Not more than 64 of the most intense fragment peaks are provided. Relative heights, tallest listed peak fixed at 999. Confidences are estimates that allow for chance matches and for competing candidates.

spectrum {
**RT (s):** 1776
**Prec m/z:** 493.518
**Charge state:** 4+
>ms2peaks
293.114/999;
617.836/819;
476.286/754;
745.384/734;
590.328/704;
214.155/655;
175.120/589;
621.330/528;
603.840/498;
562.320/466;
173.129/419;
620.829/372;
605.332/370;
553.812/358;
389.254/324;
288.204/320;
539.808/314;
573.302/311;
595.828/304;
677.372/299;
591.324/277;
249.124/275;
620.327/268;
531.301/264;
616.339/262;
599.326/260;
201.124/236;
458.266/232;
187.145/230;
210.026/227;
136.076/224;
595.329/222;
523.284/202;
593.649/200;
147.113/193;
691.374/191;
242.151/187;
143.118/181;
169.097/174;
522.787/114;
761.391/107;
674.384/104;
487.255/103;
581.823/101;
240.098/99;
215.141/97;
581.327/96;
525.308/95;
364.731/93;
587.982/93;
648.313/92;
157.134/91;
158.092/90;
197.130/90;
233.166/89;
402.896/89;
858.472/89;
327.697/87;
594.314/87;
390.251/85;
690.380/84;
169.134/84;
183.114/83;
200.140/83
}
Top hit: (cam)-TARPPLREQQFNSTIR - 60%; TARPPLRE(cam)QQFNSTIR - 10%
Measured neutral mass: 1970.043 Da
Assigned peaks, taking the likeliest candidate:
y1-17: 158.092
y1: 175.120
y2: 288.204
y3: 389.254
y4: 476.286
b9^2: 553.812
b5-18: 562.320
y5-17: 573.302
y14^3: 581.327
y5: 590.328
b10^2: 617.836
b11^2: 691.374

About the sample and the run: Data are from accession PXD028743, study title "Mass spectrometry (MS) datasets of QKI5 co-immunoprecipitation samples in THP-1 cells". The analysed material came from Homo sapiens. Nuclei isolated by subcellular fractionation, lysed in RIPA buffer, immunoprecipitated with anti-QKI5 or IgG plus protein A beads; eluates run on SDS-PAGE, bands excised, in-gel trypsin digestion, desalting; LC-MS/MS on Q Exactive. The sample: strain: THP-1; material: nuclear lysate; treatment: anti-QKI5 immunoprecipitation. Digestion protease: trypsin. Spectra from Q Exactive, fragmentation method HCD.